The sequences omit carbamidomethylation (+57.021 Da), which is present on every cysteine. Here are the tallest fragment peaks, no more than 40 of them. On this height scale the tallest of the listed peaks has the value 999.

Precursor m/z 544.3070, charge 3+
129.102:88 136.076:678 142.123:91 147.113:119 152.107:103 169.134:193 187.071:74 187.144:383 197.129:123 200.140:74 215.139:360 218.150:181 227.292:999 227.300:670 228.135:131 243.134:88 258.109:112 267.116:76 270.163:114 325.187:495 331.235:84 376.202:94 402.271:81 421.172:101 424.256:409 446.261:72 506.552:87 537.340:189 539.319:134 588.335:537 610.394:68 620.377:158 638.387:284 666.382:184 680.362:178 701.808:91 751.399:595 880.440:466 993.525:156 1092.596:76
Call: LTPVQVLEYGEAIAK, probability 99%
Chemical formula: C75H123N17O23
Precursor mass error: +0.9 ppm
Bond coverage: 10 of 14
Taxon: Homo sapiens
Residues the ladder does not order: L1-T2, P3-Q5, G10-E11
Annotated peaks: 136.08 Imm-Y, 751.40 y7, 588.34 y6, 325.19 int. PVQ, 880.44 y8, 424.26 int. PVQV, 187.14 a2, 215.14 b2, 638.39 b6, 537.34 int. PVQVL, 666.38 int. PVQVLE, 218.15 y2, 620.38 b6-H2O, 993.53 y9, 539.32 b5, 228.14 int. VQ, 197.13 b2-H2O, 147.11 y1, 258.11 int. GEA, 421.17 int. YGEA, 376.20 y7^2, 243.13 int. LE, 129.10 y1-H2O, 331.24 y3, 402.27 y4, 1092.60 y10, 187.07 int. GE, 200.14 y2-H2O, 610.39 a6

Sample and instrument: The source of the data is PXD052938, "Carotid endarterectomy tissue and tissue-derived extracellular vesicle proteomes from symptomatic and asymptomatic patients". Origin (species): Homo sapiens. Enzymatic digestion was performed using trypsin. Acquisition: HCD on Orbitrap Exploris 480.